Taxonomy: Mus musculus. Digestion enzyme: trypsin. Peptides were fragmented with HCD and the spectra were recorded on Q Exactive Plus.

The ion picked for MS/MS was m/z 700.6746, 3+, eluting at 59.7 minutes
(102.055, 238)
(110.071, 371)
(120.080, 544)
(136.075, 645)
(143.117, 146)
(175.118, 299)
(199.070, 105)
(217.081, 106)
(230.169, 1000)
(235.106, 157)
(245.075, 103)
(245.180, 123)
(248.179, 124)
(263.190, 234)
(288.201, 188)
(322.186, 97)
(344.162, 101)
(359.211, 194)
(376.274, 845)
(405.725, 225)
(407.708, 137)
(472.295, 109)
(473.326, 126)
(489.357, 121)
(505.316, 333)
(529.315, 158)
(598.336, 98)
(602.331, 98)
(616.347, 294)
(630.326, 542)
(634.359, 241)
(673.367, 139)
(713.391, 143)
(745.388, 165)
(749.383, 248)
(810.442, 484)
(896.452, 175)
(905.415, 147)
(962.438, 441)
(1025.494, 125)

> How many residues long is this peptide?
A total of 14 residues.

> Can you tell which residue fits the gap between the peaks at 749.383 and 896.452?
Spacing 147.069 -> phenylalanine (F), residue mass 147.068.

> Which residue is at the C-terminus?
Residue: lysine (K).

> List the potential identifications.
[+229.1629]-ELGSEC[+57.0215]GIEFDEEK[+229.1629]
Confidence in the match: almost certain
Alternative assignments: none found

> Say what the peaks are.
102.06 = imm E, 120.08 = imm F, 199.07 = internal-SE-H2O, 217.08 = internal-SE, 230.17 = cleaved tag, 245.08 = internal-DE, 359.21 = b1, 376.27 = y1, 472.30 = b2, 505.32 = y2, 529.32 = b3, 598.34 = b4-H2O, 616.35 = b4, 634.36 = y3, 745.39 = b5, 749.38 = y4, 896.45 = y5, 905.42 = b6, 962.44 = b7, 1025.49 = y6

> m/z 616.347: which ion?
m/z 616.347: b4, the first 4 residues (ELGS), charge 1+.